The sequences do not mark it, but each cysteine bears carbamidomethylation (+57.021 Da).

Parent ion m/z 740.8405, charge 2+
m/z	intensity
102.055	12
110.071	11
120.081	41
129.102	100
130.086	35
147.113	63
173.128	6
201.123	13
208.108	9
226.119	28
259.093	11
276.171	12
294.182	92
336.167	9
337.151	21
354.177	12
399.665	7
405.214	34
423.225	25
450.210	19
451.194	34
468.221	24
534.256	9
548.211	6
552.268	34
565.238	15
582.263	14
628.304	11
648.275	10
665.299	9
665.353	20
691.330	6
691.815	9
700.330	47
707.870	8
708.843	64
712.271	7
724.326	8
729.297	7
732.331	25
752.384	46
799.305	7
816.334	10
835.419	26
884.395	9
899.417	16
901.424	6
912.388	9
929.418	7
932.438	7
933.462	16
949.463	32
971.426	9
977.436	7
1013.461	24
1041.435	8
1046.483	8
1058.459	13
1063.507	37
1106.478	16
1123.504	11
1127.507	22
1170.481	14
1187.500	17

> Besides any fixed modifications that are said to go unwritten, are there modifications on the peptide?
Yes, this peptide carries cyclisation to pyroglutamate on the N-terminus and oxidation on M6.

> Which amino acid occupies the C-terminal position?
Lysine (K)

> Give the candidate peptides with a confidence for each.
[Gln->pyro-Glu]-QNKNNM[Oxidation]SLEEFK 0.99

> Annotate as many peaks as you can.
  129.102 y1-H2O+
  294.182 y2+
  708.843 prec-CH4SO++
  147.113 y1+
  752.384 y6+
  120.081 imm F
  1063.507 y9-CH4SO+
  130.086 y1-NH3+
  405.214 y3-H2O+
  451.194 b4-NH3+
  552.268 y4+
  949.463 y8-CH4SO+
  835.419 y7-CH4SO+
  423.225 y3+
  732.331 prec-NH3++
  1013.461 y8+
  468.221 b4+
  1127.507 y9+
  337.151 b3-NH3+
  665.353 y5+
  450.210 y7++
  1187.500 b10+
  899.417 y7+
  565.238 b5-NH3+
  1170.481 b10-NH3+
  582.263 b5+
  201.123 internal SL
  1058.459 b9+
  276.171 y2-H2O+
  354.177 b3+
  102.055 imm E
  628.304 y10++
  1123.504 b10-CH4SO+
  259.093 internal EE
  816.334 b7+
  665.299 b6-CH4SO+
  912.388 b8-NH3+
  534.256 y4-H2O+
  336.167 b3-H2O+
  1041.435 b9-NH3+
  929.418 b8+
  729.297 b6+
  799.305 b7-NH3+
  712.271 b6-NH3+
  399.665 b7-H2O++
  173.128 internal SL-CO
  901.424 a8+

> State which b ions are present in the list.
b3, b4, b5, b6, b7, b8, b9 and b10.